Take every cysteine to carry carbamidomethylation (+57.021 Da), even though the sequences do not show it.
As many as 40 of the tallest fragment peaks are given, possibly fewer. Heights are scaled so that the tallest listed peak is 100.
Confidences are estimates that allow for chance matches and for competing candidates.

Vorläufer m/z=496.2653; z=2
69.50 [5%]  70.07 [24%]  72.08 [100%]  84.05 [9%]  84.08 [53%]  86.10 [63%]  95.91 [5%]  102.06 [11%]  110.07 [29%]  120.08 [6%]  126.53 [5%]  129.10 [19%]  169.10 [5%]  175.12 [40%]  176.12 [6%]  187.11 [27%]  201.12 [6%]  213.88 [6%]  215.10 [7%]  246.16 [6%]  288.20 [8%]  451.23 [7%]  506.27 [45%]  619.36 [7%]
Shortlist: {"TAEALAM[Oxidation]LR": "99%"}
Molecular formula: C41H74N12O14S | Calculated monoisotopic mass: 990.5168 Da | Precursor error: -0.8 ppm | Cleavages seen: 4 of 8 | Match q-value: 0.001 | Protein match: Tetratrico peptide repeat group 5 domain-containing protein (RSA3_01775, A0A147FBJ4) | Location: 91-99 | Precursor neutral mass: 990.516 Da | Residues whose order the peaks leave open: T1-A4, A6-M7
Peak assignments:
84.05	immonium E-18
86.10	immonium L/I
102.06	immonium E
175.12	y1
176.12	y1+i
288.20	y2
506.27	y4
619.36	y5

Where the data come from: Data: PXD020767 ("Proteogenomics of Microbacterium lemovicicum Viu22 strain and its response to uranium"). Organism(s): Microbacterium sp. LEw-1055. Recorded for this sample: strain: Viu22. Cleavage enzyme: trypsin. Tandem mass spectra were obtained on Q Exactive HF.